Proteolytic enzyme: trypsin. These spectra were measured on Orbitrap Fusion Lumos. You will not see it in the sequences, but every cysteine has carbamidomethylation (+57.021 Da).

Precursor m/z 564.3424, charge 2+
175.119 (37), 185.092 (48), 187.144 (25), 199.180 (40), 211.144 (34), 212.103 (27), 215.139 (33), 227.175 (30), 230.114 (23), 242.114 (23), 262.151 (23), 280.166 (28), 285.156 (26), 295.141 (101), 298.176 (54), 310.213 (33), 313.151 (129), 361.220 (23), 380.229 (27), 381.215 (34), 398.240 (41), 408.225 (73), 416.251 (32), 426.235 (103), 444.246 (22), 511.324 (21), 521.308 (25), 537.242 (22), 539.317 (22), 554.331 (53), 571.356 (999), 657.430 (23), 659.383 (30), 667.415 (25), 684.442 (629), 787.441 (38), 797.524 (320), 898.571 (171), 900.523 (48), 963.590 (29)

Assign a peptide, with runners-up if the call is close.
AGTTIIPLVSR - secure, 99%

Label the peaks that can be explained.
175.119: y1 | 187.144: internal TI-CO | 199.180: internal II-CO | 211.144: internal IP | 212.103: b3-H2O | 215.139: internal TI | 227.175: internal II | 230.114: b3 | 262.151: y2 | 310.213: internal PLV | 313.151: b4-H2O | 361.220: y3 | 416.251: a5 | 426.235: b5-H2O | 444.246: b5 | 539.317: b6-H2O | 554.331: y5-NH3 | 571.356: y5 | 667.415: y6-NH3 | 684.442: y6 | 797.524: y7 | 898.571: y8

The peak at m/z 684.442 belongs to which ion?
m/z 684.442 represents y6, namely the last 6 residues (IPLVSR), charge 1+.

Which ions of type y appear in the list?
y1, y2, y3, y5, y6, y7 and y8.